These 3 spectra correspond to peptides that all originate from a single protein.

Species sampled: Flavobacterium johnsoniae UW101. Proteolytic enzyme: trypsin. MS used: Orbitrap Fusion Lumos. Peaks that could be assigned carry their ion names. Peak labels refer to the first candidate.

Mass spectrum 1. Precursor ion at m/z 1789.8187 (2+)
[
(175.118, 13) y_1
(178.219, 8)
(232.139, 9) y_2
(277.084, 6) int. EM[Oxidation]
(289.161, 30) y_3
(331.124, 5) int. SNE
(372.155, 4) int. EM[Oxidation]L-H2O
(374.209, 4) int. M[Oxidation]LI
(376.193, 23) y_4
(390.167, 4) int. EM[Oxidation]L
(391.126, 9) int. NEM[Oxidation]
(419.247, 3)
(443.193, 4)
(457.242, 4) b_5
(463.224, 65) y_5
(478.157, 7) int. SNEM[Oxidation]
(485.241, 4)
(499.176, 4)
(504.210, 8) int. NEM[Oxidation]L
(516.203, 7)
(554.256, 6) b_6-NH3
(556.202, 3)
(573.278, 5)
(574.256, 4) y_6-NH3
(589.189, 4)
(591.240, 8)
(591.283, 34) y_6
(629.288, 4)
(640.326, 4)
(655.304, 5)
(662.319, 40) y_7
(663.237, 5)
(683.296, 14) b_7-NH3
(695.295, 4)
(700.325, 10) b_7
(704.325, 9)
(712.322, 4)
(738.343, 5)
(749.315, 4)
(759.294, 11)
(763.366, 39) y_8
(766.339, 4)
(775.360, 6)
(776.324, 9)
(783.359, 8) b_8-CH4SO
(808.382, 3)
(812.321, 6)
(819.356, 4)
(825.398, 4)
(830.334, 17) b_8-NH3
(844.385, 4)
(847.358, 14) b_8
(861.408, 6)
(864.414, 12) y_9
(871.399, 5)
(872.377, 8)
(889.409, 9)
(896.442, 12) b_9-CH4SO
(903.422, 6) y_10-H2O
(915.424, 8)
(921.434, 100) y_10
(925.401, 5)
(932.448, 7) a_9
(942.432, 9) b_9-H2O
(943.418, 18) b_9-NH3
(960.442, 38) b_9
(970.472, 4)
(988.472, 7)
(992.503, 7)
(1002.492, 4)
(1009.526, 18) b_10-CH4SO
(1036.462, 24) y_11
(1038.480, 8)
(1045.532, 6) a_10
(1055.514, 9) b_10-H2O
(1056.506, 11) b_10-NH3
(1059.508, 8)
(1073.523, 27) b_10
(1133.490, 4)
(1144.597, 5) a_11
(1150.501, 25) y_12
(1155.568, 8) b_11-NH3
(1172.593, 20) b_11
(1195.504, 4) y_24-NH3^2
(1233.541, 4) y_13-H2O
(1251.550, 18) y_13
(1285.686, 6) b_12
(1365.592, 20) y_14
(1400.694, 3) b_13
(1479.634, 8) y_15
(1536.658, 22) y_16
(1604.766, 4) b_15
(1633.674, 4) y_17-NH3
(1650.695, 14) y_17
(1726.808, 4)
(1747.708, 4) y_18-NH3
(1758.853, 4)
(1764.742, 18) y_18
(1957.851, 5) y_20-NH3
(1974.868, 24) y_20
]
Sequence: AIGQSNEM[Oxidation]LIVIDGM[Oxidation]PINNGNNTNDGTTAQSSGGR
Confidence: 99%

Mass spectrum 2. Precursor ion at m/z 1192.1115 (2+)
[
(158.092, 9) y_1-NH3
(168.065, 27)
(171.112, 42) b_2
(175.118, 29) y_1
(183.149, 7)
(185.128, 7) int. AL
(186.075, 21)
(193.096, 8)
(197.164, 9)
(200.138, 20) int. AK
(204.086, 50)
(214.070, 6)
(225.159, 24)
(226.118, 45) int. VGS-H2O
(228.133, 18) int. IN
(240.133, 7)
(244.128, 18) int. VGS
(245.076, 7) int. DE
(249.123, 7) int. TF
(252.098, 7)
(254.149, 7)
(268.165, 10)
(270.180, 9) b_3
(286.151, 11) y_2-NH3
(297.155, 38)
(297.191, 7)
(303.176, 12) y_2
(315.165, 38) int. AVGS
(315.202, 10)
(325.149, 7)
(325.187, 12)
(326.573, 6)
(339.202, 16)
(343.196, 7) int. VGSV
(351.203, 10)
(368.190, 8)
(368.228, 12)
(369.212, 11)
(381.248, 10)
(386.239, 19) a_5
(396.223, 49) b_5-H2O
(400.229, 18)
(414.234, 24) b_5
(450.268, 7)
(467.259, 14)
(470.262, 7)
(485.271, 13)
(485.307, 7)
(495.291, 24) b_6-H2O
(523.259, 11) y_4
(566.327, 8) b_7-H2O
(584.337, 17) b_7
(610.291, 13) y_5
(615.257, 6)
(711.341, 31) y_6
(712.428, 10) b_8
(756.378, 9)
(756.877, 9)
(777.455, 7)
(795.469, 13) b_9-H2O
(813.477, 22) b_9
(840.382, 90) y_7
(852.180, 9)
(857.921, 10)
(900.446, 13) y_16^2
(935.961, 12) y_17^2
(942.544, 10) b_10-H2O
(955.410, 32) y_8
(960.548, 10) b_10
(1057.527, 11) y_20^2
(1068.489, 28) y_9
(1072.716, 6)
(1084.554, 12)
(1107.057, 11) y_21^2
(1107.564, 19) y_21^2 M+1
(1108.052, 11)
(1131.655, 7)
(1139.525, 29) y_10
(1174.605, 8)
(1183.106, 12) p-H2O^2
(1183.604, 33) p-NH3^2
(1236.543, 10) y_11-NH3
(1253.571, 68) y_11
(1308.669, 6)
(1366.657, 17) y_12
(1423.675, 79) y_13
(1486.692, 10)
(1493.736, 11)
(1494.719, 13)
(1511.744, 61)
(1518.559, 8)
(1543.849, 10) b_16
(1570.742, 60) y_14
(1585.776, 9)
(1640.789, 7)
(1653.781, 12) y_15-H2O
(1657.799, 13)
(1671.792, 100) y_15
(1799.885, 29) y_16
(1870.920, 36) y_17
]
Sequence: VAVGSVAKTFGINALDETSGYQR
Confidence: 99%

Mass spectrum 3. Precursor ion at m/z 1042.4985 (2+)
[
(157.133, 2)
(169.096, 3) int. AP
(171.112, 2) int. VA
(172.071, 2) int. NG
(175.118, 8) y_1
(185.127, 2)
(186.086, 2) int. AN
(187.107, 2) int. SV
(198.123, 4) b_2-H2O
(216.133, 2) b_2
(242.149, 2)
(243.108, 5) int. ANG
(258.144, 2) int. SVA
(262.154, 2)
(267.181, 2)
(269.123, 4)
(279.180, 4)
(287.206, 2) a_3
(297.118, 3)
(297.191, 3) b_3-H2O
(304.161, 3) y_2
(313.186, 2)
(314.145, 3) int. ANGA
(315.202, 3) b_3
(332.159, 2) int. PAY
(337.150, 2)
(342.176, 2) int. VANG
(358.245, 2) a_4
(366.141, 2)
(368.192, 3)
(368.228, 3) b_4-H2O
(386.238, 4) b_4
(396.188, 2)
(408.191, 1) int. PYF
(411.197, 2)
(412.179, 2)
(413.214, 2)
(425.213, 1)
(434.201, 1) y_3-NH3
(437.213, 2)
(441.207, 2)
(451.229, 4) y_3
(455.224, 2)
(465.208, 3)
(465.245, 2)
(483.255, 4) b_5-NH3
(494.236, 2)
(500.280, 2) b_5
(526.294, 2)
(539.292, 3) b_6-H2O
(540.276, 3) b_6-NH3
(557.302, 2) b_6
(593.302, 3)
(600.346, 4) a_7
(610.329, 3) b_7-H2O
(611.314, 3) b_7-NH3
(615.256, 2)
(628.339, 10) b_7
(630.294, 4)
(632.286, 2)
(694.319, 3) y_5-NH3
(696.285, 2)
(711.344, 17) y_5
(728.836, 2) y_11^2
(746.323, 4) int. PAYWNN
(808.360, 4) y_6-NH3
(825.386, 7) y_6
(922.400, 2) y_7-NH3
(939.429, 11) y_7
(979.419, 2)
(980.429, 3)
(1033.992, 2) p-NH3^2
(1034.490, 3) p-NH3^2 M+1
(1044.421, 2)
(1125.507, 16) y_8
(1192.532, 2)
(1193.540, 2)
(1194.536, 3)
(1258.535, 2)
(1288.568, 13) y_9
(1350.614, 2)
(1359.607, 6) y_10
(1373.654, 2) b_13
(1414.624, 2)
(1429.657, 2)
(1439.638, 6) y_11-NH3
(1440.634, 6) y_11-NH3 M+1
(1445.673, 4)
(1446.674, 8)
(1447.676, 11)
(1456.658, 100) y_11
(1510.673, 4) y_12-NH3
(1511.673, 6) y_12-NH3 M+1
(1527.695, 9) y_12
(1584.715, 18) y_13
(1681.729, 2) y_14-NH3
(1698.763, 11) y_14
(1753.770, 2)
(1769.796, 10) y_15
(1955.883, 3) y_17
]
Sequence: KSVANGAPAYWNNPYFER
Confidence: 99%

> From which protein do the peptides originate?
SusC-like TonB-dependent receptor (Fjoh_0403, A5FMY7).

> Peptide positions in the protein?
AIGQSNEMLIVIDGMPINNGNNTNDGTTAQSSGGR (172-206), KSVANGAPAYWNNPYFER (472-489), VAVGSVAKTFGINALDETSGYQR (534-556).

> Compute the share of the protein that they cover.
They cover 76 of 1083 residues (7%).